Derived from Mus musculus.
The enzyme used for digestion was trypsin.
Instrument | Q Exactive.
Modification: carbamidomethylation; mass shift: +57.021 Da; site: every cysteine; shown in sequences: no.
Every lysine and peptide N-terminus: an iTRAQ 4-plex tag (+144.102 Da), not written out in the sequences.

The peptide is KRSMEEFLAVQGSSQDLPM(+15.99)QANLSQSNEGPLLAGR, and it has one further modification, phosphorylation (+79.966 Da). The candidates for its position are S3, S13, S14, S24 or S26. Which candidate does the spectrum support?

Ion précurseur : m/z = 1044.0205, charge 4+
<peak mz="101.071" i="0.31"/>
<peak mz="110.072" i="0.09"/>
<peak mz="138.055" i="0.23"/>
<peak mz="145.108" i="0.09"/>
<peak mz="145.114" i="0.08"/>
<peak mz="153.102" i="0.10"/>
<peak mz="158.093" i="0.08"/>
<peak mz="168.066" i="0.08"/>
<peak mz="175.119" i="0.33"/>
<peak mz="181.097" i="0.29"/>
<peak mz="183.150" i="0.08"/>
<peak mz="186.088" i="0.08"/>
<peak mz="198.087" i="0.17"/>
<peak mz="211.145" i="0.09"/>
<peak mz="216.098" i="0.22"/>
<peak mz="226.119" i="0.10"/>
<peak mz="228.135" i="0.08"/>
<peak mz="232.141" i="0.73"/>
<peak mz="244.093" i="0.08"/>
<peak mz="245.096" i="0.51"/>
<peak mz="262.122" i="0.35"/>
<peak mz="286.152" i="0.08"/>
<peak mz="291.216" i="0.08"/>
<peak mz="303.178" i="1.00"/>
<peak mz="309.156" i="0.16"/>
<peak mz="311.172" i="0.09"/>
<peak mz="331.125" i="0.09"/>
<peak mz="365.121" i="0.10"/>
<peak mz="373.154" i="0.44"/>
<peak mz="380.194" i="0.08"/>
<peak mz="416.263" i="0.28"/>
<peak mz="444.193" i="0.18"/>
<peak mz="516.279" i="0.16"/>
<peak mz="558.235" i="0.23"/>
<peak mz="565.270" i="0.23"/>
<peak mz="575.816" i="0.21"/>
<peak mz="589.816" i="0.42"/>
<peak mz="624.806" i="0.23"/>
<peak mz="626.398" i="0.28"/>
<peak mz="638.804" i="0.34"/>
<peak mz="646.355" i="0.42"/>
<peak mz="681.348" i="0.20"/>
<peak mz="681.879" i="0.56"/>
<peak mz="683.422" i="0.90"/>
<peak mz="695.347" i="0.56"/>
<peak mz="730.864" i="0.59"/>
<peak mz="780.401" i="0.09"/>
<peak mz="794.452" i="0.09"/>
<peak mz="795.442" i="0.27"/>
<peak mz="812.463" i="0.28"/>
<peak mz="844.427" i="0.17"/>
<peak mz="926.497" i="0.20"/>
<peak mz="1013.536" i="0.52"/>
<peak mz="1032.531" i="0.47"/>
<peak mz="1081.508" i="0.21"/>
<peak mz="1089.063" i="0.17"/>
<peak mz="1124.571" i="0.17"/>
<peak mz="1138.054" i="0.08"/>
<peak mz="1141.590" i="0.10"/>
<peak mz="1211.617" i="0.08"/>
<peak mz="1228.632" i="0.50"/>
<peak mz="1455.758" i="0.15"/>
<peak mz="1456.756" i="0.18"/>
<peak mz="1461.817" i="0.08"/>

The residue carrying it is S3: KRS(+79.97)MEEFLAVQGSSQDLPM(+15.99)QANLSQSNEGPLLAGR. The fragment evidence, b7(2+) at 638.804, b8(2+) at 695.347 and b9(2+) at 730.864, agrees with S3 but not with S13. Checked against b7(2+) at 638.804, b8(2+) at 695.347 and b9(2+) at 730.864: S3 fits, no fit for S14. What is seen for b8(2+) at 695.347, b9(2+) at 730.864 and y12 at 1228.632 fits S3 and does not fit S24.

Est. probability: 0.99
Fragment ions: Imm-Q at 101.071, tag ion at 145.108, y1-NH3 at 158.093, y1 at 175.119, internal LP-CO at 183.150, internal QG at 186.088, internal SQ-H2O at 198.087, internal LP at 211.145, internal SQ at 216.098, internal VQ at 228.135, y2 at 232.141, internal QD at 244.093, internal PM(+15.99) at 245.096, y3-NH3 at 286.152, y3 at 303.178, internal SQD at 331.125, internal PM(+15.99)Q at 373.154, y4 at 416.263, internal PM(+15.99)QA at 444.193, b6-H3PO4(2+) at 516.279, internal PM(+15.99)QAN at 558.235, b6(2+) at 565.270, b7-H3PO4(2+) at 589.816, y6 at 626.398, b7(2+) at 638.804, b8-H3PO4(2+) at 646.355, b9-H3PO4(2+) at 681.879, y7 at 683.422, b8(2+) at 695.347, b9(2+) at 730.864, b10(2+) at 780.401, y8-H2O at 794.452, y8-NH3 at 795.442, y8 at 812.463, b11(2+) at 844.427, y9 at 926.497, y10 at 1013.536, b16-H3PO4(2+) at 1032.531, b16(2+) at 1081.508, b17-H3PO4(2+) at 1089.063, y11-NH3 at 1124.571, b17(2+) at 1138.054, y11 at 1141.590, y12 at 1228.632, y14 at 1455.758, y14 13C at 1456.756, b10-H3PO4 at 1461.817